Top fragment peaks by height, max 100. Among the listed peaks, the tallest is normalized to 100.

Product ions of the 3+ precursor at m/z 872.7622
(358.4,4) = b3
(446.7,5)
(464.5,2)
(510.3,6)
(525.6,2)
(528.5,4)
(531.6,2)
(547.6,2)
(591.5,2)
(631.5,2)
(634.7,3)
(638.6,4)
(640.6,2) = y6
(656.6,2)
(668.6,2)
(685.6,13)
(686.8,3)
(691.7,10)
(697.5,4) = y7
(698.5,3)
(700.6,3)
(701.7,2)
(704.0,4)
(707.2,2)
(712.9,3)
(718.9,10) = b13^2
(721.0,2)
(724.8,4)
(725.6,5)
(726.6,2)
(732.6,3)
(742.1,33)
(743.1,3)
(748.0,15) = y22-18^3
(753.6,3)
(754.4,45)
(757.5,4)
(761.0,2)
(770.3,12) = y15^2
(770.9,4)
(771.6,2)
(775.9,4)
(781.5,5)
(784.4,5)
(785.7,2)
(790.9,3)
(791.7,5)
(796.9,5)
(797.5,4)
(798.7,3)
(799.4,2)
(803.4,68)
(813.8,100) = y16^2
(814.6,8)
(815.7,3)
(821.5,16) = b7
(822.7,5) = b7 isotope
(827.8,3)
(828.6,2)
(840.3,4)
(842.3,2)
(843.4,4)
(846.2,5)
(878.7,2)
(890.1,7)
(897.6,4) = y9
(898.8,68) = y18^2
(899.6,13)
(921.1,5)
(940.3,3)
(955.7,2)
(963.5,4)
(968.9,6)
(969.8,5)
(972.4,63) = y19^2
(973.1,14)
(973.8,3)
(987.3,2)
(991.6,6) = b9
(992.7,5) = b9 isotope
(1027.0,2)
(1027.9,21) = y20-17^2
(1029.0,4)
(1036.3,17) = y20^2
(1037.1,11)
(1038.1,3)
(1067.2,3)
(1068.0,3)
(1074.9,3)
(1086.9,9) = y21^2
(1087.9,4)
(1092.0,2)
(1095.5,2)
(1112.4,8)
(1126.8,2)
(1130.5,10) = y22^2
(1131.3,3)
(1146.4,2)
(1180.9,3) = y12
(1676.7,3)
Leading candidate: (pyro)-QVFSTQM(ox)GLSDQDIVALSGGHTLGR
Assignment confidence: high
Modified residues: cyclisation to pyroglutamate on the N-terminus and oxidation on M7; Monoisotopic mass: 2615.2650 Da; Explained intensity: 45%; Backbone bonds with an ion: 11 of 24; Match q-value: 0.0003

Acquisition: Species listed for the study: Triticum aestivum and [Pennisetum] glaucum subsp. monodii. SDS/phenol protein extraction, SDS-PAGE pre-fractionation, in-gel trypsin digestion; 1 µg peptides on EASY-Spray C18 50 cm column, 90 min gradient, nESI-MS/MS on LTQ Orbitrap Elite, top-20 CID data-dependent acquisition; NSAF label-free quantification. The sample: extract: total protein, SDS-PAGE pre-fractionated, in-gel tryptic digest. Peptides were produced with trypsin as the protease. Tandem mass spectra were obtained on LTQ Orbitrap Elite by means of CID fragmentation. The fragment scans are low resolution (about ±0.5 m/z).